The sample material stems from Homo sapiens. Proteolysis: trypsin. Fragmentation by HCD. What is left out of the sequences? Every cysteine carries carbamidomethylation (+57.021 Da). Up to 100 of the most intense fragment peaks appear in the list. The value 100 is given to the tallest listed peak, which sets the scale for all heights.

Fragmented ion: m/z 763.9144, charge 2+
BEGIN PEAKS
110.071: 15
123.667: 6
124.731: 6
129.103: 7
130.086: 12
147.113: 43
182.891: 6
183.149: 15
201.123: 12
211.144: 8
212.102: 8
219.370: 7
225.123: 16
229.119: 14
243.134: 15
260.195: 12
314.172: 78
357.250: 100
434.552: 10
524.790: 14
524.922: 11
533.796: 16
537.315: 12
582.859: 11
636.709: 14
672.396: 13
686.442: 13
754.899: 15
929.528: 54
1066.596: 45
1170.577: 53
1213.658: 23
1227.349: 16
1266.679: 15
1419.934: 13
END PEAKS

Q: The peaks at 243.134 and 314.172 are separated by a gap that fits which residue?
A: The gap comes to 71.038. The residue that fits is alanine (A), residue mass 71.037.

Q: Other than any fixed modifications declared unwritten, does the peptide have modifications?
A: Yes. To report: acetylation on the N-terminus.

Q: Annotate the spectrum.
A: 147.113: y1 +K, 260.195: y2 +I, 357.250: y3 +P, 672.396: y6 +SLD, 929.528: y9 +SAV, 1066.596: y10 +H, 533.796: y10^2, 1213.658: y11 +F, 243.134: b2 +(ac)-SI, 314.172: b3 +A, 1170.577: b11, 129.103: y1-H2O, 130.086: y1-NH3, 524.790: y10-H2O^2, 1266.679: y12-H2O, 225.123: b2-H2O, 754.899: parent-H2O^2, 183.149: internal PI-CO, 201.123: internal SL, 211.144: internal PI, 229.119: internal LD, 110.071: imm. H

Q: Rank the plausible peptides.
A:
#1 (ac)-SIAFHSAVSLDPIK	very high, 99%

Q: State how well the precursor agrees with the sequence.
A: The mass error is +0.1 ppm, as the calculated m/z is 763.9143.

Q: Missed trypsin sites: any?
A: It has none.

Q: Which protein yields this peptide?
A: Serine-threonine kinase receptor-associated protein (STRAP, Q9Y3F4), residues 205 to 218.

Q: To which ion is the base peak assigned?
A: It is y3 at m/z 357.250: the last 3 residues (PIK), charge 1+.